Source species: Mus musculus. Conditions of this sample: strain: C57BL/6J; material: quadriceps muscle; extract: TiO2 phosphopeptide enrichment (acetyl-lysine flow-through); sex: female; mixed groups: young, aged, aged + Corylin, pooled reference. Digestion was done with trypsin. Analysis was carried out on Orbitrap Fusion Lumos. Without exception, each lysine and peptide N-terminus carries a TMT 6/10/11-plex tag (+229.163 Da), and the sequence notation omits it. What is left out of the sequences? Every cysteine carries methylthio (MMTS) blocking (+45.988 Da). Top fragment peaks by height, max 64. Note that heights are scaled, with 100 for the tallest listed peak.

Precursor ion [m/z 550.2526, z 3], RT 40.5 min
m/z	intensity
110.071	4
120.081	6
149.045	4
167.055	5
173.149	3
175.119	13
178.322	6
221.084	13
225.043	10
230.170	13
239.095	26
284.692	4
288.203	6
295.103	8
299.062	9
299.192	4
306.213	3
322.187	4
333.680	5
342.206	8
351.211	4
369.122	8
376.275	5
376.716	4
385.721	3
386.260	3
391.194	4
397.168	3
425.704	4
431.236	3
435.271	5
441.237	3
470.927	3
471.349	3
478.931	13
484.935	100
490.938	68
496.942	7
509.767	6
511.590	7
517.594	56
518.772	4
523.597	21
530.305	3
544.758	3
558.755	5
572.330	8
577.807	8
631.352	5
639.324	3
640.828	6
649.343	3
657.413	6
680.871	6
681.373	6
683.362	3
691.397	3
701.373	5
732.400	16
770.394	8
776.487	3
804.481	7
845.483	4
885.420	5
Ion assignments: imm(H) = 110.07, imm(F) = 120.08, y1 = 175.12, tag ion = 230.17, b3-H3PO4++ = 284.69, y2 = 322.19, b3++ = 333.68, b4-H3PO4++ = 342.21, b4++ = 391.19, b1 = 397.17, b5-H3PO4++ = 425.70, y3 = 435.27, p-H3PO4+++ = 517.59, b7-H3PO4++ = 558.76, y4 = 572.33, y9-H3PO4++ = 577.81, y5-H2O = 683.36, y5 = 701.37, y6-H3PO4 = 770.39, y7-H3PO4 = 885.42
Call: S[+79.9663]LRDS[+79.9663]EHIFR (99%)
Elemental formula: C62[13C]4H108N19[15N]O25P2
Theoretical neutral mass: 1647.7374 Da
Error: -0.9 ppm
Source protein: Protein kinase C theta type (Prkcq, Q02111)
Protein positions: 303-312
Taxon: Mus musculus
Observed mass: 1647.736 Da